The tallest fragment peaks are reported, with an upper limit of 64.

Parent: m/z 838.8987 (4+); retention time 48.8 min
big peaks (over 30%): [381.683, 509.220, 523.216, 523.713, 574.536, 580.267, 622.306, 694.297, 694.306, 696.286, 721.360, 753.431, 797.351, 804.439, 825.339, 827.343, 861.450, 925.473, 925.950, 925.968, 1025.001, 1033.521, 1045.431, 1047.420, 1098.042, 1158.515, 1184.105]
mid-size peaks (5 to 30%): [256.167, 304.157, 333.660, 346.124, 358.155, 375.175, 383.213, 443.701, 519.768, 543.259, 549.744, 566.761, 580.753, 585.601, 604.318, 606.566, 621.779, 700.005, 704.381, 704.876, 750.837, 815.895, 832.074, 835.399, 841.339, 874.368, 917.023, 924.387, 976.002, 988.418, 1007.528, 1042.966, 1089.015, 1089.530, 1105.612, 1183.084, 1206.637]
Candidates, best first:
- YRC[Carbamidomethyl]DVMYGIEDTQDTVSLTVEGVVFHYR (confidence 0.90)
Molecular formula: C147H222N38O48S2; Theoretical neutral mass: 3351.5540 Da; Bonds covered: 12 of 27; Residues the ladder does not order: Y1-V5, D14-T15, V16-L18, T19-V24, F25-R28
Labelled peaks: [(256.167, "internal GVV"), (346.124, "internal EDT"), (523.216, "b(8)^2"), (622.306, "y(4)"), (694.297, "b(5)"), (797.351, "a(6)"), (825.339, "b(6)"), (861.450, "y(15)^2"), (924.387, "b(15)^2"), (925.473, "y(16)^2"), (925.968, "y(16)^2 13C"), (976.002, "y(17)^2"), (988.418, "b(7)"), (1025.001, "y(18)-NH3^2"), (1033.521, "y(18)^2"), (1045.431, "b(8)"), (1089.015, "y(19)-H2O^2"), (1089.530, "y(19)-NH3^2"), (1098.042, "y(19)^2"), (1158.515, "b(9)"), (1183.084, "y(21)^2"), (1206.637, "y(10)")]

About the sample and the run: The sample originates from Ovis aries. Digestion of the proteins employed trypsin. Acquired on timsTOF Pro.